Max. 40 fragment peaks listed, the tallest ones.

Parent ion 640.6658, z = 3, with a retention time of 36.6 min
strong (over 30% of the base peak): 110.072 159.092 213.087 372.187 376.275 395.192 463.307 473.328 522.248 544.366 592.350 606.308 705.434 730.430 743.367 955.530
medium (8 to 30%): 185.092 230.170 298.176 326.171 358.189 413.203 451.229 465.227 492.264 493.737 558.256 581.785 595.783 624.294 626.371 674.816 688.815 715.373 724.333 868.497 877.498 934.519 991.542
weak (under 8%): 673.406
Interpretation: [TMT6plex]-FDNHWGGFGEAPK[TMT6plex]
Probability: 0.99
Chemical formula: C84[13C]8H128N20[15N]2O23; Bonds covered: 11 of 12; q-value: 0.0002; Precursor neutral mass: 1918.976 Da; Order not shown by the fragments: F1-D2
Peak labels: 110.072 -> imm(H); 159.092 -> imm(W); 230.170 -> intact tag; 372.187 -> b4++; 376.275 -> y1+; 465.227 -> b5++; 473.328 -> y2+; 492.264 -> b2+; 493.737 -> b6++; 522.248 -> b7++; 544.366 -> y3+; 595.783 -> b8++; 606.308 -> b3+; 624.294 -> b9++; 673.406 -> y4+; 688.815 -> b10++; 715.373 -> a4+; 724.333 -> b11++; 730.430 -> y5+; 743.367 -> b4+; 877.498 -> y6+; 934.519 -> y7+; 991.542 -> y8+

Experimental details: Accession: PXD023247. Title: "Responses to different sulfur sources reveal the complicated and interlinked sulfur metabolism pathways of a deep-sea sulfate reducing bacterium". Species of origin: Oceanidesulfovibrio marinus. The sample: run type: fraction series; strain: CS1; material: cells. Digest: trypsin. MS2 spectra: HCD, acquired on Q Exactive Plus.